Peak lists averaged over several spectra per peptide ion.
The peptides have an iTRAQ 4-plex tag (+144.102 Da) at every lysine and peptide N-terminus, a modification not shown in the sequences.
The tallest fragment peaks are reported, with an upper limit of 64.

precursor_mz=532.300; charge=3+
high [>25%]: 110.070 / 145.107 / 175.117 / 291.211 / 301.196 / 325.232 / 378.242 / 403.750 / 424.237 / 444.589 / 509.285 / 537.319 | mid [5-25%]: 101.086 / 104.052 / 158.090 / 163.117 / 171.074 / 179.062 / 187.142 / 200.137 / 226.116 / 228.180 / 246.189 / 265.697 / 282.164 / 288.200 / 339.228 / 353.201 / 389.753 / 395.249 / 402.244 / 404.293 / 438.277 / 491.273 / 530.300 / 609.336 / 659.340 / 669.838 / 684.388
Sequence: HAALFTSTIMSK, near certain
Monoisotopic mass: 1593.8792 Da | Protein's organism: Arabidopsis thaliana
Assignments: imm M (104.05), imm H (110.07), cleaved tag (145.11), b1 (282.16), y1 (291.21), b2 (353.20), y2 (378.24), b3 (424.24), y3-H2O (491.27), y3 (509.29), b4 (537.32), b5 (684.39)

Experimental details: organism=Arabidopsis thaliana. Fragmented by HCD.